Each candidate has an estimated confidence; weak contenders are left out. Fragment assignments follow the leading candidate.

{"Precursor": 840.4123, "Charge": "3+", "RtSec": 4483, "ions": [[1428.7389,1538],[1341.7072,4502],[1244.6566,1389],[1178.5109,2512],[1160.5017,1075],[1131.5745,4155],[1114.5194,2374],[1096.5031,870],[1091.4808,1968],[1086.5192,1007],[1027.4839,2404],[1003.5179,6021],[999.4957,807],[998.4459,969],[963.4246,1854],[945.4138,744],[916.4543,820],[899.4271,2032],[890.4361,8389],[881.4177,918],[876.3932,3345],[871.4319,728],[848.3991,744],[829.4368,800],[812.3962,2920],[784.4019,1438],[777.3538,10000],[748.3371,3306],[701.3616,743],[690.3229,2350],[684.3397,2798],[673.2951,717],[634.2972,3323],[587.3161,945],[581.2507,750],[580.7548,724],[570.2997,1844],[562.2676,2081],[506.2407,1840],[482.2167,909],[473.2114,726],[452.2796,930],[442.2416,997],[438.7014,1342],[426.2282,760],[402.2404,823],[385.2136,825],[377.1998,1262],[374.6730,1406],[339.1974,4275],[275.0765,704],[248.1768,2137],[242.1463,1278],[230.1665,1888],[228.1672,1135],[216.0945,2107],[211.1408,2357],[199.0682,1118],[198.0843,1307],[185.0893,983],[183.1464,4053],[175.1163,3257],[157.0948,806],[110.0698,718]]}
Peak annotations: {"y1": 175.1163, "y3": 402.2404, "y4": 562.2676, "y5": 690.3229, "y6": 777.3538, "y7": 890.4361, "y8": 1003.5179, "y9": 1131.5745, "y10": 1244.6566, "y11": 1341.7072, "y12": 1428.7389, "b1": 377.1998, "b2": 506.2407, "b3": 634.2972, "b4": 748.3371, "b5": 876.3932, "b6": 963.4246, "b7": 1091.4808, "b8": 1178.5109, "y3-17": 385.2136, "y5-17": 673.2951, "b2-64": 442.2416, "b3-64": 570.2997, "b4-64": 684.3397, "b5-64": 812.3962, "b6-64": 899.4271, "b6-18": 945.4138, "b7-64": 1027.4839, "b8-64": 1114.5194, "b8-18": 1160.5017, "a5": 848.3991, "SP-28 internal": 157.0948, "PL-28 internal": 183.1464, "SP internal": 185.0893, "QS-18 internal": 198.0843, "PL internal": 211.1408, "QS internal": 216.0945, "LQ internal": 242.1463, "C(+57.02)N internal": 275.0765, "PLQ internal": 339.1974, "QSPL internal": 426.2282, "PLQL internal": 452.2796, "whole tag": 230.1665}
Leading candidate: (+229.16)-M(+15.99)EQNQSQSPLQLLSQC(+57.02)NIR [secure]
Mass error: -12.7 ppm
Matched intensity: 83%
Observed mass: 2518.215 Da
Residues whose order the peaks leave open: N17-I18

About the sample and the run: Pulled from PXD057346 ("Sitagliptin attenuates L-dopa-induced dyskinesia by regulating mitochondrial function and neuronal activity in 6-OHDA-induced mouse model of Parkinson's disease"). The sample was prepared from Mus musculus. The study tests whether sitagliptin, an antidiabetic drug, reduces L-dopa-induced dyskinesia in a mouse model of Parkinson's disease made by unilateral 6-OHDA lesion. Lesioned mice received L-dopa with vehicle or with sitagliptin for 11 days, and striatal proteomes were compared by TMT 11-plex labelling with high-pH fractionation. Experimental condition: run type: fraction series; material: striatum; mixed conditions: vehicle + L-dopa and sitagliptin + L-dopa; fraction: fraction 01. Proteins were subjected to digestion with trypsin. Instrument used: Orbitrap Exploris 240. Fragmentation used: HCD.